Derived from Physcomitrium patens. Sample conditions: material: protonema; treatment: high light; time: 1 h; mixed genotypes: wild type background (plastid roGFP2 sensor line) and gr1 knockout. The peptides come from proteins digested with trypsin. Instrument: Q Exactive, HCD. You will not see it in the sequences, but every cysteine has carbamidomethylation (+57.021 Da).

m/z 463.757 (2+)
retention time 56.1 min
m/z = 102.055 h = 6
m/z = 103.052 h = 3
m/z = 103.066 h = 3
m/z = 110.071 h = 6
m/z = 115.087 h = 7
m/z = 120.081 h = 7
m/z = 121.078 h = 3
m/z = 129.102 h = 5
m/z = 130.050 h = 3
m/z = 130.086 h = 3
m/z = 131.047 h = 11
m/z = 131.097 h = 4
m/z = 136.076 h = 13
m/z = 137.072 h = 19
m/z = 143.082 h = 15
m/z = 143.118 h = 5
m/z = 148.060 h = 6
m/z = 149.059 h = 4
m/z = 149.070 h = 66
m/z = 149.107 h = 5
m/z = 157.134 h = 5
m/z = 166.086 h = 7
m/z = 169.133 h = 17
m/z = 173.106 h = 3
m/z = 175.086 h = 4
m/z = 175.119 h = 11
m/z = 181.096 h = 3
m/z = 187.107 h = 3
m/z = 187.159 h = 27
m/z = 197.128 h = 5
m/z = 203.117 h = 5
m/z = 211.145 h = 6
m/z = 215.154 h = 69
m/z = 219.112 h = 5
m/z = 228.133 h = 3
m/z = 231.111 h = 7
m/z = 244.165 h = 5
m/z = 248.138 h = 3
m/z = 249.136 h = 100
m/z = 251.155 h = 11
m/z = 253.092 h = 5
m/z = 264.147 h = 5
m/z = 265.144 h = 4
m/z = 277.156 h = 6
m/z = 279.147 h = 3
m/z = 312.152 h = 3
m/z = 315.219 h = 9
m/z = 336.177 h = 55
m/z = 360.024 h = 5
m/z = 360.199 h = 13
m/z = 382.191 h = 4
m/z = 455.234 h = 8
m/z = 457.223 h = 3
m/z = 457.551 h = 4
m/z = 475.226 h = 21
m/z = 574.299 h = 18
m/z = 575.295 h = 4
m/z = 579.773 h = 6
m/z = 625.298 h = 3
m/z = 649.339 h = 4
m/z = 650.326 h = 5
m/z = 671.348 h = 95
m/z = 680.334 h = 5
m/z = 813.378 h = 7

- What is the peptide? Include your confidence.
  AAIPVDNAR (prob. 99%)

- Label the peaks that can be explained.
  175.119: y1, 360.199: y3, 475.226: y4, 574.299: y5, 671.348: y6, 336.177: y6²⁺, 143.082: b2, 115.087: a2

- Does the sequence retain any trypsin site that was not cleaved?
  Zero.